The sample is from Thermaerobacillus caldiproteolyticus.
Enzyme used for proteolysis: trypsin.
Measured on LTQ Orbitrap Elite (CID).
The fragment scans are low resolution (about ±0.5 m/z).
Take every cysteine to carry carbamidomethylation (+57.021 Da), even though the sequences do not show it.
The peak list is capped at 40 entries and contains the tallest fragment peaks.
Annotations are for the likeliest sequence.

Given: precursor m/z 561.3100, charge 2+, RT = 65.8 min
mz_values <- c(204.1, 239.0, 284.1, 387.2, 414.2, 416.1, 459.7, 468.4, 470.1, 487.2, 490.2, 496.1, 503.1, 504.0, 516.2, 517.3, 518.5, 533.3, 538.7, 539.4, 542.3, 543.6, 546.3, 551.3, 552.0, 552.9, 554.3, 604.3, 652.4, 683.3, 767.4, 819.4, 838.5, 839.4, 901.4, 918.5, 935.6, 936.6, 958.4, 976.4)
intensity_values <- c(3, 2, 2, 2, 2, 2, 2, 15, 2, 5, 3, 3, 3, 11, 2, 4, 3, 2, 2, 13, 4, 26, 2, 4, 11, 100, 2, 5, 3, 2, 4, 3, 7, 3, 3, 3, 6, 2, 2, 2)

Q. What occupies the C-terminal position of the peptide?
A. It is lysine (K).

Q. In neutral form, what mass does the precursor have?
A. By the relation M = (m/z − 1.00728) × 2, M is 1120.605 Da.

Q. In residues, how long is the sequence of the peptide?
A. It contains 10 residues.

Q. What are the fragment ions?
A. 468.4 is y9^2, 552.0 is parent-H2O^2, 838.5 is y8, 935.6 is y9, 767.4 is y7, 551.3 is b5-H2O, 652.4 is y6, 204.1 is y2, 839.4 is y8+i, 819.4 is b7, 416.1 is y4, 936.6 is y9+i, 470.1 is b4, 284.1 is b2

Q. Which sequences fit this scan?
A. WPADVHLVGK [secure]

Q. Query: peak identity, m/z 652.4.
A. m/z 652.4 is due to y6, that is, the last 6 residues (VHLVGK), charge 1+.

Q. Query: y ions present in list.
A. y2, y4, y6, y7, y8 and y9.

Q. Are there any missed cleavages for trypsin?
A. None present.

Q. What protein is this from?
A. Methionine--tRNA ligase (metG, A0A7V9Z9S7), residues 252 to 261.